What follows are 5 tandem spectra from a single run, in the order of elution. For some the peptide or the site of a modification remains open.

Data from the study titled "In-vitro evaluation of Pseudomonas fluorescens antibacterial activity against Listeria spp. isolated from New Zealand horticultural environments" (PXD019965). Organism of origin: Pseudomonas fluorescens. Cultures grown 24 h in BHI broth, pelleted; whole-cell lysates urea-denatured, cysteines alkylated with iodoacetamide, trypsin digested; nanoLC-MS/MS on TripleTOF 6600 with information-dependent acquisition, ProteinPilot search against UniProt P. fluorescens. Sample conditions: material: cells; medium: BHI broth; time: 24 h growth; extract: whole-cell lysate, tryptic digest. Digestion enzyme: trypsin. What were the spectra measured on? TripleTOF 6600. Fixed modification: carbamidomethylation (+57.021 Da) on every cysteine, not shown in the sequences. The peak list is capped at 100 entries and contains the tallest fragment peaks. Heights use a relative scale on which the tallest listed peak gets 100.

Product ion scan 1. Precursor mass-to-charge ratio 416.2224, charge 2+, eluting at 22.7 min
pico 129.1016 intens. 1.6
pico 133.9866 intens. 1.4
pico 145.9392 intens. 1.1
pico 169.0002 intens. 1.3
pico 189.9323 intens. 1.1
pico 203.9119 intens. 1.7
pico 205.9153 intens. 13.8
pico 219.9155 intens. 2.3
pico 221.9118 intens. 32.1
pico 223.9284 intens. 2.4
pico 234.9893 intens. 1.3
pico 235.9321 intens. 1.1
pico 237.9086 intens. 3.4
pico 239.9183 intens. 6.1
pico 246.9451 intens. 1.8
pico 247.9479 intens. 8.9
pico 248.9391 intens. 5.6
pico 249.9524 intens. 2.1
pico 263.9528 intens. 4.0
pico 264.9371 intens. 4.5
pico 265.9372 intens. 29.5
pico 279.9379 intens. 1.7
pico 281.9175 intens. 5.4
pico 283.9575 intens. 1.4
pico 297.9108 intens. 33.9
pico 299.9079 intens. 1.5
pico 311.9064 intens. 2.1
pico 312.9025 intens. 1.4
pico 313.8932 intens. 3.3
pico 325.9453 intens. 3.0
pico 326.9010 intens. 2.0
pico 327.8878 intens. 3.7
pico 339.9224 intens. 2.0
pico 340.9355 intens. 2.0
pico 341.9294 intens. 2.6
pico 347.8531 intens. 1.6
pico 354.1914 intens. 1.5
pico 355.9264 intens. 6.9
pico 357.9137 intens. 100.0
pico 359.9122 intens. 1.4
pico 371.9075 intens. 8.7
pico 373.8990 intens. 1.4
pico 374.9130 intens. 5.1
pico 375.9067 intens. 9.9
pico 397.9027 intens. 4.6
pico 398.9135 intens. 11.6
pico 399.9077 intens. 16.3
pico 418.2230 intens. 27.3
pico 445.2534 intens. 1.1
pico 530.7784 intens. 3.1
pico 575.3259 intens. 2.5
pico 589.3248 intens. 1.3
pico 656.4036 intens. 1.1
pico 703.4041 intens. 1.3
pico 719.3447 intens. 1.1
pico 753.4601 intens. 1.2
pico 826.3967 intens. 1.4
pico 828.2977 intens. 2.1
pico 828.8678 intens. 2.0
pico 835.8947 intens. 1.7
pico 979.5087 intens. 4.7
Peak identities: nothing assigned
Proposed sequence: unknown

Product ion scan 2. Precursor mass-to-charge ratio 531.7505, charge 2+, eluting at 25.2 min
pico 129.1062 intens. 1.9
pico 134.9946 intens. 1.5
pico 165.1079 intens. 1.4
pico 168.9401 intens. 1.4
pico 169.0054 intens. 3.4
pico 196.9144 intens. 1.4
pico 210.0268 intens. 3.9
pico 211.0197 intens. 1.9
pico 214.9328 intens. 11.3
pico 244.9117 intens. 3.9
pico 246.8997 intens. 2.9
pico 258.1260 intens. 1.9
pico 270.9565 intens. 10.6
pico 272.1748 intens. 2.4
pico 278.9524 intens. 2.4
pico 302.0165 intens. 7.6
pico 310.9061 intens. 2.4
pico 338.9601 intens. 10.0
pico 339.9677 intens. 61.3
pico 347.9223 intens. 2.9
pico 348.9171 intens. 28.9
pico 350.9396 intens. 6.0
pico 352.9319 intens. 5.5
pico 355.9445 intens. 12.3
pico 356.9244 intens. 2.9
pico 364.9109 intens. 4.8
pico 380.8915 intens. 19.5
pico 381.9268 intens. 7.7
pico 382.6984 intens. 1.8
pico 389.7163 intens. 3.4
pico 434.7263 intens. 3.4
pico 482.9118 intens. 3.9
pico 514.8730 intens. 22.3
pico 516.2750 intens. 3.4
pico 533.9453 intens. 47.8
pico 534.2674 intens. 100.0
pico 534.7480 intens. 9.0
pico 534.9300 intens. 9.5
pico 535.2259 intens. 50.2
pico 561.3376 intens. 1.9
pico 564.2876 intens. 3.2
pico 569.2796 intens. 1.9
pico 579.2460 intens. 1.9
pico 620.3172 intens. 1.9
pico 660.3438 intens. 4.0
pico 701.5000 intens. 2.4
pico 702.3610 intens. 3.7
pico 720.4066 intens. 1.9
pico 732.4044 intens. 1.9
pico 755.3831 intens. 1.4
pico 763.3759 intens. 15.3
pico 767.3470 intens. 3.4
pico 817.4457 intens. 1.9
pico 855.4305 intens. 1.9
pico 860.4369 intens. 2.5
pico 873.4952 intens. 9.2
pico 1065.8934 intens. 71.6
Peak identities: nothing assigned
Proposed sequence: unidentified

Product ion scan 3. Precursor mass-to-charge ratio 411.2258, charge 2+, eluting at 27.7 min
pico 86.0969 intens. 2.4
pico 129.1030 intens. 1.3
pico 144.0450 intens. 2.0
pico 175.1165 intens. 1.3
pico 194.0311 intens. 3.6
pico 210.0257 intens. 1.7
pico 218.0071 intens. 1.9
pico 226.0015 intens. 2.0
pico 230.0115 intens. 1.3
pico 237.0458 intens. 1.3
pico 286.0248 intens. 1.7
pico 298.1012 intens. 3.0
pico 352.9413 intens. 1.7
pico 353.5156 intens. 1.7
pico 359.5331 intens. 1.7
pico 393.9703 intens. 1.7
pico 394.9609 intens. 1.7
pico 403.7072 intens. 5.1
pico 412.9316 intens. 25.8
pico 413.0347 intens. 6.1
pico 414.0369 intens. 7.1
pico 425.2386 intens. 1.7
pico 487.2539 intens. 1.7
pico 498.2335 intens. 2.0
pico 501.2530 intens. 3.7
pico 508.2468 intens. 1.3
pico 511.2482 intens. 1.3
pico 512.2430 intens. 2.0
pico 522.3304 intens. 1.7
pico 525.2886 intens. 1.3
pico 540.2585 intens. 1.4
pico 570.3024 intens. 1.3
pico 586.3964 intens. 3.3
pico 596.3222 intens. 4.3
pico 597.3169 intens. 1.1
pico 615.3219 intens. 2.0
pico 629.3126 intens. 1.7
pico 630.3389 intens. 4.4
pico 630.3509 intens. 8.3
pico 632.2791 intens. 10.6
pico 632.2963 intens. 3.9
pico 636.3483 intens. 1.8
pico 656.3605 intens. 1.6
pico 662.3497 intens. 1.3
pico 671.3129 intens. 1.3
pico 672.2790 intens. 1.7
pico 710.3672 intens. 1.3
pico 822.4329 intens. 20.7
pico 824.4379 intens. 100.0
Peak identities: nothing assigned
Proposed sequence: none found

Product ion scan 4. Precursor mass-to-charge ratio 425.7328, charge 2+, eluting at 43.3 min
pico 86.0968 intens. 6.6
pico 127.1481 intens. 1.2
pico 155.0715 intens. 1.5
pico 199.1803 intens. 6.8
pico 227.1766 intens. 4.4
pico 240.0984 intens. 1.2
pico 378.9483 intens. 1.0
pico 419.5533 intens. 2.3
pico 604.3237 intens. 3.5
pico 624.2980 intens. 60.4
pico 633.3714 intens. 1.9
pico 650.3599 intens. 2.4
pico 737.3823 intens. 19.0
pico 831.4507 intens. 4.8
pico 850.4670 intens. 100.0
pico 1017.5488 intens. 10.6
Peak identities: 624.2980 y6, 737.3823 y7, 227.1766 b2, 199.1803 a2, 850.4670 p, 86.0968 L/I immonium
Proposed sequence: LLDAAGYK
Estimated confidence: long shot

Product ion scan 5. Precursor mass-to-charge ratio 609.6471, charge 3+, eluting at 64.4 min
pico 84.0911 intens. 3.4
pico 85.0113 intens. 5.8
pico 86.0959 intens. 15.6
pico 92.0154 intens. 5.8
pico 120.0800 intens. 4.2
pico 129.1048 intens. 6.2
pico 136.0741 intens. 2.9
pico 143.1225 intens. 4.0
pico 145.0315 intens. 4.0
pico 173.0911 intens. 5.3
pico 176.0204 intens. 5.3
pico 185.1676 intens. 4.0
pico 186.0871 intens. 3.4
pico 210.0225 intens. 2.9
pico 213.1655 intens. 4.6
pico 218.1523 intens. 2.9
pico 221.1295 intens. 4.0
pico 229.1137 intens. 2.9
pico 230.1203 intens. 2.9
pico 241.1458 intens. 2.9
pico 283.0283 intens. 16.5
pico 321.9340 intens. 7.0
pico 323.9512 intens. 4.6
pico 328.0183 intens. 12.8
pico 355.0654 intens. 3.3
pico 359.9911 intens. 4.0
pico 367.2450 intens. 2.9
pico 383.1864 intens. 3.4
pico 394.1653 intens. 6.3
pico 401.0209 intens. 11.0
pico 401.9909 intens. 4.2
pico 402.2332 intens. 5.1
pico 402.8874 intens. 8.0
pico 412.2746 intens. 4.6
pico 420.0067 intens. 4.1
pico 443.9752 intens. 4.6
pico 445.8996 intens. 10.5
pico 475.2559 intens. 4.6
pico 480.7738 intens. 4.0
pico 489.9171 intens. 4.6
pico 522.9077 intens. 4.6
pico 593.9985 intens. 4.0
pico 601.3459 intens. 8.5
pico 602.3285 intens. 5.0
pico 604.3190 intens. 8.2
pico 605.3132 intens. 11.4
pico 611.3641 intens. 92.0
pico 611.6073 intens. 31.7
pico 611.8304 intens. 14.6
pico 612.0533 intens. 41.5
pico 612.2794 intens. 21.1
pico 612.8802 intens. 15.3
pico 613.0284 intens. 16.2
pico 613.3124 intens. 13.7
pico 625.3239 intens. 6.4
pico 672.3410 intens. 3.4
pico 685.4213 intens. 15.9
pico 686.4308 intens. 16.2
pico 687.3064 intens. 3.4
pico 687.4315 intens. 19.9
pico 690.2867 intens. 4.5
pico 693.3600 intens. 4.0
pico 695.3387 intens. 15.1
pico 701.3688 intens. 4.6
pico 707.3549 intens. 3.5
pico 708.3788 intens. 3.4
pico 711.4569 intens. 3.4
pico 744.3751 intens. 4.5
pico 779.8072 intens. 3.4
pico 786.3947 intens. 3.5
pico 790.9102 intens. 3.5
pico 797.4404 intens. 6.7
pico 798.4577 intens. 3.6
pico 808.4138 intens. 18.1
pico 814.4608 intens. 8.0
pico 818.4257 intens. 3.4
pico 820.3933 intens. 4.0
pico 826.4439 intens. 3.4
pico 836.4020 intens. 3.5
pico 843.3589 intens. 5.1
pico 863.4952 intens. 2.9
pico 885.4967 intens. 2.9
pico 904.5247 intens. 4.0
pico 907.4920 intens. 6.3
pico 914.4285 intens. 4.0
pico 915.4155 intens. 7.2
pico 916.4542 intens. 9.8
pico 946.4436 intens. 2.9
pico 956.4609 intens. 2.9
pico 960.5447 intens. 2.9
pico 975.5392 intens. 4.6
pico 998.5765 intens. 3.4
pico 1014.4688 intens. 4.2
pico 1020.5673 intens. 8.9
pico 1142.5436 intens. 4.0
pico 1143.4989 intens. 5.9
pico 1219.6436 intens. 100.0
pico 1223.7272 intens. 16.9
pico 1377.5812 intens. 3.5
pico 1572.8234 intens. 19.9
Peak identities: nothing assigned
Proposed sequence: unknown